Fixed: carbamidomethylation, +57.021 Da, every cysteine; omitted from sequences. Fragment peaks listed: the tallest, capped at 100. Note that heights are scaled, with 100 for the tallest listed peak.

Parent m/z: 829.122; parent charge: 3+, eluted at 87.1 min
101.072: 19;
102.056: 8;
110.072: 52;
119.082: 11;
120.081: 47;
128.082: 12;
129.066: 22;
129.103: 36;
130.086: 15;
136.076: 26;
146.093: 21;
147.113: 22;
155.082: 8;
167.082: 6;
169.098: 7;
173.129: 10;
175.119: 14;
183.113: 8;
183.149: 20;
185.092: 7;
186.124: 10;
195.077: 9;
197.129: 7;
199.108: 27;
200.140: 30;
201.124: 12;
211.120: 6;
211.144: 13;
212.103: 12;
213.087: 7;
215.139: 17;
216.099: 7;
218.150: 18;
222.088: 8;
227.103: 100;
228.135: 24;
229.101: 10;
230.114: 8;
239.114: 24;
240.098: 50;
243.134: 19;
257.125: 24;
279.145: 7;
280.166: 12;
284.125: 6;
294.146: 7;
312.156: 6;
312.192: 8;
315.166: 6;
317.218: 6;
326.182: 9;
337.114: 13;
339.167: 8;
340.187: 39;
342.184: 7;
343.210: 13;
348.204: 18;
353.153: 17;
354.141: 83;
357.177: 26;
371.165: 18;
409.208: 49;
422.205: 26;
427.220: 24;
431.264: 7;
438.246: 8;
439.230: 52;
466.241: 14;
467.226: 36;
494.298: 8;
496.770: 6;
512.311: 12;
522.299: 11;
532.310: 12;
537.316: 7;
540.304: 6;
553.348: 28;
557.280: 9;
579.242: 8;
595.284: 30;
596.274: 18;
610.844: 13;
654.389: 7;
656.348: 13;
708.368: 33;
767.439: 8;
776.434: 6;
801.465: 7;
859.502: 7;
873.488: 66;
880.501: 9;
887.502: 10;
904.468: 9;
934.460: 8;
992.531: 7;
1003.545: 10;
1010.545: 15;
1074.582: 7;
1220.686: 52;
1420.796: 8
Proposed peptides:
1. QQNIEIPEISLPIHPMITNVAK	0.99
Modifications: none; Formula: C111H185N29O33S; Theoretical neutral mass: 2484.3410 Da; Matched intensity: 52%; Backbone bonds with an ion: 14 of 21; From protein: Cytoplasmic dynein 1 heavy chain 1 (DYNC1H1, Q14204); Order taken from the database: I4-I6, P7-E8, S10-L11, P12-I13, M16-I17
Fragment matches: y(1) +K (147.113); y(2) +A (218.150); y(3) +V (317.218); y(4) +N (431.264); y(5) +T (532.310); y(7) +MI (776.434); y(8) +P (873.488); y(9) +H (1010.545); y(11) +PI (1220.686); y(11)^2 (610.844); y(13) +SL (1420.796); y(14)^2 +I (767.439); y(16)^2 +PE (880.501); b(2) +QQ (257.125); b(3) +N (371.165); y(1)-H2O (129.103); y(1)-NH3 (130.086); y(2)-H2O (200.140); y(2)-NH3 (201.124); y(9)-H2O (992.531); y(9)-H2O^2 (496.770); b(2)-H2O (239.114); b(2)-NH3 (240.098); b(3)-H2O (353.153); b(3)-NH3 (354.141); b(4)-H2O (466.241); b(4)-NH3 (467.226); b(5)-H2O (595.284); b(5)-NH3 (596.274); b(6)-H2O (708.368); b(8)-H2O (934.460); a(1) (101.072); internal TNV (315.166); internal NIE-H2O (339.167); internal EIP (340.187); internal PMI (342.184); internal PIH (348.204); internal NIE (357.177); internal PEIS (427.220); internal PEISL (540.304); internal PMITN (557.280); internal PMITNV (656.348); immonium E (102.056); immonium H (110.072)

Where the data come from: The biological material was derived from Homo sapiens. Experimental condition: material: primary macrophages; treatment: uninfected; time: 6 h; extract: phosphopeptide enrichment (iron affinity); method: Q Exactive positive DDA top10 HCD, 110 min gradient. Ions fragmented via HCD.